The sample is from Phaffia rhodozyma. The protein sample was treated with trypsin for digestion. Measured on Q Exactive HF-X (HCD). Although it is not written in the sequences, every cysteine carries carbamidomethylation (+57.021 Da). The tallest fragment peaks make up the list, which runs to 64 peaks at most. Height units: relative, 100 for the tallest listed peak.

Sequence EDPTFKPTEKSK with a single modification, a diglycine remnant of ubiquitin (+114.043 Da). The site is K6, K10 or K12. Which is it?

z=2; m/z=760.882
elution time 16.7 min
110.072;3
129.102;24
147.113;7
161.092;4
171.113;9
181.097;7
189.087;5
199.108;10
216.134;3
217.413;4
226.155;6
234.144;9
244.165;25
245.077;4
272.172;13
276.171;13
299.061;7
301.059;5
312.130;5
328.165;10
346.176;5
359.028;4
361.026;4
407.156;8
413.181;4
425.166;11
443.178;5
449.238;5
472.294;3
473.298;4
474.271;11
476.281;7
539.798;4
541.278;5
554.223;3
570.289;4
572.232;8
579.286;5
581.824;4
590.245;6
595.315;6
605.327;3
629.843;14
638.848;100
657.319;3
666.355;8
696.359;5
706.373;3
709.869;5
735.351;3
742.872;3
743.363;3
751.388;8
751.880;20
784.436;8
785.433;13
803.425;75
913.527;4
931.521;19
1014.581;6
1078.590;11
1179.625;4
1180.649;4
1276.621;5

So it is K10: EDPTFKPTEK(gg)SK. The evidence from y(1) at 147.113 and y(2) at 234.144 fits K10 and not K12. K10, not K6, is consistent with y(3) at 476.281, y(4) at 605.327 and y(6) at 803.425.

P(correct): 0.99
What each peak is: y(1)-H2O 129.102; y(1) 147.113; int(PT-CO) 171.113; int(PT-H2O) 181.097; int(PT) 199.108; y(2)-H2O 216.134; int(KP) 226.155; y(2) 234.144; b(2) 245.077; int(FK) 276.171; int(PTF-H2O) 328.165; int(PTF) 346.176; b(4)-H2O 425.166; b(4) 443.178; int(PTFK) 474.271; y(3) 476.281; y(8) 2+ 539.798; int(PTEK(gg)) 570.289; b(5)-H2O 572.232; b(5) 590.245; y(4) 605.327; y(10)-H2O 2+ 629.843; y(10) 2+ 638.848; int(PTEK(gg)S) 657.319; y(11) 2+ 696.359; y(5) 706.373; precursor-H2O 2+ 751.880; y(6) 803.425; y(7) 931.521; y(8) 1078.590